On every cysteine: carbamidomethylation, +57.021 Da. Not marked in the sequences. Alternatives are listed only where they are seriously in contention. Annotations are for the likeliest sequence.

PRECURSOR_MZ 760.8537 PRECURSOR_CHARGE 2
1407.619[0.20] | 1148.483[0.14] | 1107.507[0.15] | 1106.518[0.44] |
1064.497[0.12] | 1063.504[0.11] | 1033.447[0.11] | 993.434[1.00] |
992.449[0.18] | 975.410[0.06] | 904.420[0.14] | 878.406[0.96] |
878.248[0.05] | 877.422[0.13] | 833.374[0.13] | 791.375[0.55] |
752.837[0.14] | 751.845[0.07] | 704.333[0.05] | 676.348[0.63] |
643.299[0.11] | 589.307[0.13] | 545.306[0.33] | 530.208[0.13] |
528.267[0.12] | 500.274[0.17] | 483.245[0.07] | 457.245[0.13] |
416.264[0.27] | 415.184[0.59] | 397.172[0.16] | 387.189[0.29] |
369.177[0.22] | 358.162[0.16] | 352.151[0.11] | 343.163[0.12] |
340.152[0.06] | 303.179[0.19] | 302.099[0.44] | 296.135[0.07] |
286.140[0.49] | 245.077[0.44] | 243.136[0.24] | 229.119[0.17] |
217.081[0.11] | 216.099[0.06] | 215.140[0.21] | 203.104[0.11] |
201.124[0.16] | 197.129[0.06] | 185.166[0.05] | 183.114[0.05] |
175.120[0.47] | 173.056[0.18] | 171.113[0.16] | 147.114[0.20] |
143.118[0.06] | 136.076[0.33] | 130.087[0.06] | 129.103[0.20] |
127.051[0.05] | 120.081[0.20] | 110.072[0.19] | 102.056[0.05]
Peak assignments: y1 = 175.120, y2 = 303.179, y3 = 416.264, y4 = 545.306, y5 = 676.348, y6 = 791.375, y7 = 878.406, y8 = 993.434, y9 = 1106.518, y12 = 1407.619, b2 = 171.113, b3 = 286.140, b4 = 415.184, b5 = 528.267, b6 = 643.299, y6-H2O²⁺ = 387.189, b4-H2O = 397.172, a2 = 143.118, a5 = 500.274, p-H2O²⁺ = 751.845, internal GD = 173.056, internal LD-CO = 201.124, internal EL-CO = 215.140, internal DE-CO = 217.081, internal LD = 229.119, internal EL = 243.136, internal DE = 245.077, internal GDE = 302.099, internal DEL-H2O = 340.152, internal DEL = 358.162, immonium E = 102.056
Likeliest peptide: IGDELDSN(+0.98)MELQR
Probability correct: 0.99
Modifications: deamidation on N8
Chemical formula: C61H101N17O26S
Matched intensity: 70%
Cleavages seen: 12 of 12
Protein's organism: Homo sapiens

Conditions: The sample comes from Homo sapiens. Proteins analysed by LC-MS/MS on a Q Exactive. Recorded for this sample: method: Q Exactive, LC-MS/MS. Digestion: trypsin. Fragmentation: HCD.